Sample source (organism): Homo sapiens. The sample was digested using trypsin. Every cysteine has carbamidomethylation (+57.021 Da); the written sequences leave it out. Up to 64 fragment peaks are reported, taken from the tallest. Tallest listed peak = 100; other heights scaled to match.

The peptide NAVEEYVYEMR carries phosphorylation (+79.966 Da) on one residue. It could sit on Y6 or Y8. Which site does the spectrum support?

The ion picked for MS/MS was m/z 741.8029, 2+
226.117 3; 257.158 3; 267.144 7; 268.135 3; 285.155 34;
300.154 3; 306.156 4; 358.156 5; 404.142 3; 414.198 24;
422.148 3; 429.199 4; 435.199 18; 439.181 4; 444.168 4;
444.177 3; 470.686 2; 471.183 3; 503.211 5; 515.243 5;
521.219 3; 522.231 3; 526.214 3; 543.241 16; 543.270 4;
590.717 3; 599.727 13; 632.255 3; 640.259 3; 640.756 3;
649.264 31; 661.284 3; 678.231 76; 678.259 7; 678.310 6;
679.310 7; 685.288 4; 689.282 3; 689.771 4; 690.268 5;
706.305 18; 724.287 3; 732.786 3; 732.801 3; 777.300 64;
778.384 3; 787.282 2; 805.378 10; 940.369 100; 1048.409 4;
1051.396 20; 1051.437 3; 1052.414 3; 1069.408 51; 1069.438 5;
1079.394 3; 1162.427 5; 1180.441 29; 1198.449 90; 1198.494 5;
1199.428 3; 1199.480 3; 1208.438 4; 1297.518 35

The answer is Y8, corresponding to NAVEEYVY[Phospho]EMR. y4 at 678.231, b6 at 706.305 and y5 at 777.300 will fit Y8 but will not fit Y6.

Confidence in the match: almost certain
Peaks accounted for:
- 306.156: y2
- 435.199: y3
- 678.231: y4
- 777.300: y5
- 940.369: y6
- 470.686: y6^2
- 1069.408: y7
- 1198.449: y8
- 599.727: y8^2
- 1297.518: y9
- 649.264: y9^2
- 285.155: b3
- 414.198: b4
- 543.241: b5
- 706.305: b6
- 805.378: b7
- 1048.409: b8
- 1051.396: y7-H2O
- 1180.441: y8-H2O
- 590.717: y8-H2O^2
- 640.259: y9-H2O^2
- 640.756: y9-NH3^2
- 267.144: b3-H2O
- 526.214: b5-NH3
- 689.282: b6-NH3
- 257.158: a3
- 515.243: a5
- 678.310: a6
- 732.801: parent-H2O^2
- 300.154: internal AVE
- 429.199: internal AVEE